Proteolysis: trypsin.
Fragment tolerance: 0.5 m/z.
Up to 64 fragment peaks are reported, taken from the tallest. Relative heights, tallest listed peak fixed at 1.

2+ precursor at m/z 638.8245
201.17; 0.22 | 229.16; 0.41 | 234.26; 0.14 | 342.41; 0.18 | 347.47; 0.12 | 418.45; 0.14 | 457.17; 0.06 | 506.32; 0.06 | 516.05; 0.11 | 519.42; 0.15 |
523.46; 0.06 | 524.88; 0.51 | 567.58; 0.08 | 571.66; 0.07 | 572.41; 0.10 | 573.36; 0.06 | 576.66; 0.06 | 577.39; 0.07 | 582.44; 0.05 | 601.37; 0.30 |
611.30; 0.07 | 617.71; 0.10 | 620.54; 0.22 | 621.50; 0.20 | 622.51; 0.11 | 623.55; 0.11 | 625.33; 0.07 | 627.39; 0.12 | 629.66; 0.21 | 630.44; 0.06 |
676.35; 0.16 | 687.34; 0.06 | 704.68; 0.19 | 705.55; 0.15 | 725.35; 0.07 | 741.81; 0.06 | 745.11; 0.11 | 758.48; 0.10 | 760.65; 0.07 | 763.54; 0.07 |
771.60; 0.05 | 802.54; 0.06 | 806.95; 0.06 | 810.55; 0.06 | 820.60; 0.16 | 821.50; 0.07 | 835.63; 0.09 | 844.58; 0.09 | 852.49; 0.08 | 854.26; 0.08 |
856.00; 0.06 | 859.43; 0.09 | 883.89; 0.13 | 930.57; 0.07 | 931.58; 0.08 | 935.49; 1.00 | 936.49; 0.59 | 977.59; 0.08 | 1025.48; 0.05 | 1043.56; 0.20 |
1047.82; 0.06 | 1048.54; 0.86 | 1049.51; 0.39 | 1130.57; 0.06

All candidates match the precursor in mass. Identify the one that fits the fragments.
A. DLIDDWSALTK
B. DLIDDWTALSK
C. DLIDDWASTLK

B fits best.

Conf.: 0.99
What each peak is: y2 234.26, y3 347.47, y4 418.45, y5 519.42, y7 820.60, y8 935.49, y9 1048.54, y9++ 524.88, b2 229.16, b3 342.41, b4 457.17, b5 572.41, b6 758.48, b7 859.43, b8 930.57, b9 1043.56, b10 1130.57, y7-H2O 802.54, y9-H2O++ 516.05, b9-H2O 1025.48, a2 201.17, y7 iso1 821.50, y8 iso1 936.49, y9 iso1 1049.51